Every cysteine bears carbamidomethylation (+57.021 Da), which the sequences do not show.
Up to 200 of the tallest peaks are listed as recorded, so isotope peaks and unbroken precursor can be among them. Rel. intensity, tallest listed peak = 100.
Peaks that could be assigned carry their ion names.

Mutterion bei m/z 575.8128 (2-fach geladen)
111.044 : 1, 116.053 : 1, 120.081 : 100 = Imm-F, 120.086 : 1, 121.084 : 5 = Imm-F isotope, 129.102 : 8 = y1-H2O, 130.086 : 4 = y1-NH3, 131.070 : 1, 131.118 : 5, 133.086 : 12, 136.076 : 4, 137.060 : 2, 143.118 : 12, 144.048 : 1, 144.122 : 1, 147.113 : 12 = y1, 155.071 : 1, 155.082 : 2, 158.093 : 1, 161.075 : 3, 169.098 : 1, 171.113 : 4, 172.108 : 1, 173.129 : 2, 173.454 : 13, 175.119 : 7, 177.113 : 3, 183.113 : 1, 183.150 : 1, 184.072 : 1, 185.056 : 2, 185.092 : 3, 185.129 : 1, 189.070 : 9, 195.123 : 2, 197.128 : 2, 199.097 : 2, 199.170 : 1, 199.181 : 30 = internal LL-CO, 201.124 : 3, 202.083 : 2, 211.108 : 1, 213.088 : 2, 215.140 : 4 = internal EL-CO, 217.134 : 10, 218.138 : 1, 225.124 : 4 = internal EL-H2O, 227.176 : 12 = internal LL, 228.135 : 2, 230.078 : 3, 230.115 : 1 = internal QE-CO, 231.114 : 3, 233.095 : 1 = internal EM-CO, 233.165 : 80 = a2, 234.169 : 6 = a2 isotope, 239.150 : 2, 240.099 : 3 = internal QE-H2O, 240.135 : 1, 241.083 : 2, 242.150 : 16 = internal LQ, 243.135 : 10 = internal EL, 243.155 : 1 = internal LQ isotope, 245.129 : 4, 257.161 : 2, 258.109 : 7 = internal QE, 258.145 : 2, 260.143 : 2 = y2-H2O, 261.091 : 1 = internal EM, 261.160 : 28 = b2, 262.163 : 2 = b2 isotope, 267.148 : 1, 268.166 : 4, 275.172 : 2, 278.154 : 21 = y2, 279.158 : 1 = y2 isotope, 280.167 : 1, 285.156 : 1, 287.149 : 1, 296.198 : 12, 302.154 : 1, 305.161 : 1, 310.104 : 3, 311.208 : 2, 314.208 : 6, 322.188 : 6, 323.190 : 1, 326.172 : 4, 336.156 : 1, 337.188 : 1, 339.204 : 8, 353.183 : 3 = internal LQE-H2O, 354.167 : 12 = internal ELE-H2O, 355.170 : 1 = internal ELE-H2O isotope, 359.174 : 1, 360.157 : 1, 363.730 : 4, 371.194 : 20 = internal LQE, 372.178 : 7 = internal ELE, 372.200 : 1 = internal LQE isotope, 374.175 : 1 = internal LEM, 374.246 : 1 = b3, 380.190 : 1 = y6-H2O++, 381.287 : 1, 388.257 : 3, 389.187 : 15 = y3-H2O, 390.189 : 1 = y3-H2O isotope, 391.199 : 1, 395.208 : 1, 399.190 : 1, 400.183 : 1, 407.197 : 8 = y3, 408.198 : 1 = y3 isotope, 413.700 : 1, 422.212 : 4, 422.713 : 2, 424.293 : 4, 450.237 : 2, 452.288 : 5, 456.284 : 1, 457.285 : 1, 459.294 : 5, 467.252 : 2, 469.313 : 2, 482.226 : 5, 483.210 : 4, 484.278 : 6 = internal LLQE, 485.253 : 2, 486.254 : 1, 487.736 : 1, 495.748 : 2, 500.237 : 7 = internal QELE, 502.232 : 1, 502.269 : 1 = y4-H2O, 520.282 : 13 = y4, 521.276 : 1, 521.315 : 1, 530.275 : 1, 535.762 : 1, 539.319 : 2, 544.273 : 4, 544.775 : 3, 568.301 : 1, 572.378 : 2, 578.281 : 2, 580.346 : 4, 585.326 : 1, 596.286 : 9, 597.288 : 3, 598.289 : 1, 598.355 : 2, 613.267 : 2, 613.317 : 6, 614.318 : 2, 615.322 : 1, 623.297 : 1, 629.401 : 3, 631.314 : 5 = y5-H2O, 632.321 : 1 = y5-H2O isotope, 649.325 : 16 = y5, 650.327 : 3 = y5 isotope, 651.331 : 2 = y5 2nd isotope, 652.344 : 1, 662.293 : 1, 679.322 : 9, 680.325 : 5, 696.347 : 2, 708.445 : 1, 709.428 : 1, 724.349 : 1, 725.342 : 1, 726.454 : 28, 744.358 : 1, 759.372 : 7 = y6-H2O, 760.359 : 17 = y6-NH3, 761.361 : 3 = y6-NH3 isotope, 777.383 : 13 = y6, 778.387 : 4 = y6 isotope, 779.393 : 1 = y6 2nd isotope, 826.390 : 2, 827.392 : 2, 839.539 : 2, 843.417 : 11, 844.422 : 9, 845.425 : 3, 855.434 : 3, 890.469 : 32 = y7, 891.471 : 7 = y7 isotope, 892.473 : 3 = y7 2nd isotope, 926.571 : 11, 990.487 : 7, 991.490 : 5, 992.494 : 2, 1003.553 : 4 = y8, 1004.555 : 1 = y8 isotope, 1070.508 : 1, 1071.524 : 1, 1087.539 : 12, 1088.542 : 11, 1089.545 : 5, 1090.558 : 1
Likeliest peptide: FLLQELEMK
Est. probability: 99%
Modifications: none; Intensity explained: 56%; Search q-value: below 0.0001; Protein match: PP-loop family protein (HMPREF0397_1291, D5RDK6); Taxon: Fusobacterium nucleatum; Precursor neutral mass: 1149.611 Da; Stretches of unproven order: none

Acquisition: Sample source (organism): Fusobacterium nucleatum subsp. nucleatum ATCC 23726. Conditions of this sample: strain: ATCC 23726; material: cells; genome: NZ_CP028109.1. Proteolytic enzyme: trypsin. Instrument: Orbitrap Fusion; fragmentation: HCD.